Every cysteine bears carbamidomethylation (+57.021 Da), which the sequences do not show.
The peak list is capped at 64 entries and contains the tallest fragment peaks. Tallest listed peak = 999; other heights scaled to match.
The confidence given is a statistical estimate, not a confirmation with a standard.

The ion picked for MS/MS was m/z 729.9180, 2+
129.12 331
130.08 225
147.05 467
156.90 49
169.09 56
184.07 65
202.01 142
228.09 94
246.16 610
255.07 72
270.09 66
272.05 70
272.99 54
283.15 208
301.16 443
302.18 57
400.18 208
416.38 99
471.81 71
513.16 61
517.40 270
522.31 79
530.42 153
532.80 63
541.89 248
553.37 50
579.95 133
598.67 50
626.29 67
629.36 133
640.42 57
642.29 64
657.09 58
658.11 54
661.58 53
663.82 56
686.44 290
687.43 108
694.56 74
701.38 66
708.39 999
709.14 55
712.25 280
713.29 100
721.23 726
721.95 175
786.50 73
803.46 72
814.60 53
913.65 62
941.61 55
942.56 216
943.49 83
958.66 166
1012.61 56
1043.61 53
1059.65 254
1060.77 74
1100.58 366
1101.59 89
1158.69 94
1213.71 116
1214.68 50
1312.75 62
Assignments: prec-H2O++ = 721.23, y2+ = 246.16, y1+ = 147.05, b3+ = 301.16, b11+ = 1100.58, y1-H2O+ = 129.12, a7+ = 686.44, y5+ = 517.40, y10+ = 1059.65, b9+ = 942.56, b3-H2O+ = 283.15, b4+ = 400.18, y9+ = 958.66, y10++ or a6+ = 530.42, b2+ = 202.01, y6-NH3+ or y12++ = 629.36, y11++ = 579.95, b12+ = 1213.71, y4+ = 416.38, y2-H2O+ = 228.09, y11+ = 1158.69, b11+ isotope = 1101.59, b9+ isotope = 943.49, y10+ isotope = 1060.77, b2-H2O+ = 184.07, b13+ = 1312.75, y9-NH3+ = 941.61, b10+ = 1043.61, b12+ isotope = 1214.68
Top hit: [Carbamyl]-GTVVTGRVETGIVK (prob. 75%)

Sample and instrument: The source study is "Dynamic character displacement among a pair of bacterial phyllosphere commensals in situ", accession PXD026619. Species in the dataset: Rhizobium sp. Leaf68 and Sphingomonas sp. Leaf257. Cleaved with trypsin. Mass spectrometer Orbitrap Fusion, fragmentation HCD. The fragment scans are low resolution (about ±0.5 m/z).